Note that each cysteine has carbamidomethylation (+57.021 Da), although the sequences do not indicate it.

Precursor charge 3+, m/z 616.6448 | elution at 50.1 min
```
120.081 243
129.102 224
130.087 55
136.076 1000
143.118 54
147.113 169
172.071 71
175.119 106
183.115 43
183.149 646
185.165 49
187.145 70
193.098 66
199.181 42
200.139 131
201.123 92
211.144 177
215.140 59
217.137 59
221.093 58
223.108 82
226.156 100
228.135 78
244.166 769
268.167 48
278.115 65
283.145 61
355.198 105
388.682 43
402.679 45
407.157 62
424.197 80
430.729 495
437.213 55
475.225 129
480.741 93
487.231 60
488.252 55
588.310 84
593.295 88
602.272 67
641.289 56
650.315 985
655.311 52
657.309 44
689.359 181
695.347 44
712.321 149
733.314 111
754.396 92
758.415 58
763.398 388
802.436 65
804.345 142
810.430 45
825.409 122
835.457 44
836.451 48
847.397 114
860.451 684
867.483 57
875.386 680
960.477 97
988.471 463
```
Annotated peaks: no assignments
Peptide: no reliable match
Precursor neutral mass: 1846.913 Da

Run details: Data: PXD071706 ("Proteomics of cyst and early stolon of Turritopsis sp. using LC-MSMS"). Sample conditions: organism: Turritopsis sp; material: cyst; treatment: mechanical injury. Protein digestion was performed with trypsin. These are HCD spectra acquired on LTQ Orbitrap.